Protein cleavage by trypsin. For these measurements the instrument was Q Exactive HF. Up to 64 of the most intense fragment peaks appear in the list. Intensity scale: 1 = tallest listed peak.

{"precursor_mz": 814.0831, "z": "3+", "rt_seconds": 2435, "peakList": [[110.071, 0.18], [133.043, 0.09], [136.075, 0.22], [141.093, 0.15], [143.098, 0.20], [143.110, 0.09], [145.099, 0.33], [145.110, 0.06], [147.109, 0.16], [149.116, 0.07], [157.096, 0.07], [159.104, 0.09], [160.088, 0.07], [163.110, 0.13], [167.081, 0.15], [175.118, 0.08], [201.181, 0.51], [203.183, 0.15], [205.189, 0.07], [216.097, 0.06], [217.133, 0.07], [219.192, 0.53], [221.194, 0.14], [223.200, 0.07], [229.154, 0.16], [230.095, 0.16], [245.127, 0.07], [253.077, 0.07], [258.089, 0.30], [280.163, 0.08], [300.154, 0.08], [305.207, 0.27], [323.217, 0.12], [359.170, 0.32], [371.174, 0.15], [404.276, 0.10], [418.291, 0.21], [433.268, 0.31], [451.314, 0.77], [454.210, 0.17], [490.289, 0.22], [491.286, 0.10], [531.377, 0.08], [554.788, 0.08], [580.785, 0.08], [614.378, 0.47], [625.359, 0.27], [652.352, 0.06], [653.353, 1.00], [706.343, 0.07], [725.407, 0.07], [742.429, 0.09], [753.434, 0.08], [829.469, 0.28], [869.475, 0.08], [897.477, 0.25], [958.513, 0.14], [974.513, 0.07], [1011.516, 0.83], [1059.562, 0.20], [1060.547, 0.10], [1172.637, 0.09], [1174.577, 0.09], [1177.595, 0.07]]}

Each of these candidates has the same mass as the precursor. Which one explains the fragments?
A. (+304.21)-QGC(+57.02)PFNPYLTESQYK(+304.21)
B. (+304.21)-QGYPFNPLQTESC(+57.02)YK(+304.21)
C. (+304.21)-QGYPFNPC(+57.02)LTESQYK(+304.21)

Select C ((+304.21)-QGYPFNPC(+57.02)LTESQYK(+304.21)).

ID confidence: 99%
What each peak is: 133.043 [Imm-C(cam)], 136.075 [Imm-Y], 216.097 [internal SQ], 217.133 [internal PF-CO], 230.095 [internal PC(+57.02)-CO], 245.127 [internal PF], 258.089 [internal PC(+57.02)], 359.170 [internal PFN], 371.174 [internal PC(+57.02)L], 433.268 [b1], 451.314 [y1], 490.289 [b2], 614.378 [y2], 625.359 [a3], 653.353 [b3], 725.407 [y3-NH3], 742.429 [y3], 829.469 [y4], 869.475 [a5], 897.477 [b5], 958.513 [y5], 1011.516 [b6], 1059.562 [y6], 1172.637 [y7]